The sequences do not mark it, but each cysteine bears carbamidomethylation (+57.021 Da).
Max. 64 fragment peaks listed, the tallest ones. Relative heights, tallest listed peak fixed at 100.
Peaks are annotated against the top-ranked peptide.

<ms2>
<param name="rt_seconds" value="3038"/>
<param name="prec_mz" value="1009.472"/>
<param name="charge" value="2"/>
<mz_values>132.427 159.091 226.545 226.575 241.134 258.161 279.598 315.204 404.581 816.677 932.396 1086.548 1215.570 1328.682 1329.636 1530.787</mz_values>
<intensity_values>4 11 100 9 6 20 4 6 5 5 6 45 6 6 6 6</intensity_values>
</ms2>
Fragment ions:
1086.548 → y10
258.161 → a2
159.091 → Imm-W
315.204 → y3
1215.570 → y11
1328.682 → y12
932.396 → b8
Putative peptide: WVDSSDLEPETQTTNPAK (60%)
Measured neutral mass: 2016.929 Da

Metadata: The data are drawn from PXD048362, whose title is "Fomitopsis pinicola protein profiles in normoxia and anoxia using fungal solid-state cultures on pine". Sample source (organism): Fomitopsis pinicola. Digestion was done with trypsin. The experiment used Orbitrap Exploris 480 as its mass spectrometer.